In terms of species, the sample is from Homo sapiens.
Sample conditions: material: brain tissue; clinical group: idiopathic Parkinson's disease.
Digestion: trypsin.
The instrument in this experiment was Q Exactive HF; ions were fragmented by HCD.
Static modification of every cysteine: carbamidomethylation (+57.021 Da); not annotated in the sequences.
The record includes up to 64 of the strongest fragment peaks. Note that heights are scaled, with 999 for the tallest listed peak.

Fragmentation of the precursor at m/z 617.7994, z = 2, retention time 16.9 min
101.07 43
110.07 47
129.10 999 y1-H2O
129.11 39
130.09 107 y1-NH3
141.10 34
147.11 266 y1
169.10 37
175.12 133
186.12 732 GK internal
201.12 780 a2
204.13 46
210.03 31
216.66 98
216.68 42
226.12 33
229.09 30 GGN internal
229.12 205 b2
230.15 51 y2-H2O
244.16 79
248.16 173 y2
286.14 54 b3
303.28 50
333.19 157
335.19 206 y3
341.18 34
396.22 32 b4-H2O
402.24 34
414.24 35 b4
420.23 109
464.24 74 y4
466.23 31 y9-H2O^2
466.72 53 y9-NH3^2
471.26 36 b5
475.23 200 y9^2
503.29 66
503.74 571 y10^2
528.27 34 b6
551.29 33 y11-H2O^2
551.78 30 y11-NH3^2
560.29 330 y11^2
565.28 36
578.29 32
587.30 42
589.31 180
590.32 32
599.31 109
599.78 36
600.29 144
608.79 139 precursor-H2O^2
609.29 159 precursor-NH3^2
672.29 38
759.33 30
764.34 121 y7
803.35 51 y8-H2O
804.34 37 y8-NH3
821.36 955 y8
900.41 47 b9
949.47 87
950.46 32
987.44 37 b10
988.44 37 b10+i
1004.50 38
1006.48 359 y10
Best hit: DLGKGGNEESTK - confident, 99%
Theoretical neutral mass: 1233.5837 Da
Share of listed intensity explained: 78%
Bonds covered: 10 of 11
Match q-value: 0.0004
Source protein: Superoxide dismutase [Cu-Zn] (SOD1, P00441)
Location: 126-137
Protein's organism: Homo sapiens
Precursor neutral mass: 1233.584 Da
Termini: one end was not made by the enzyme
Order not fixed by the main ion series: N7-E8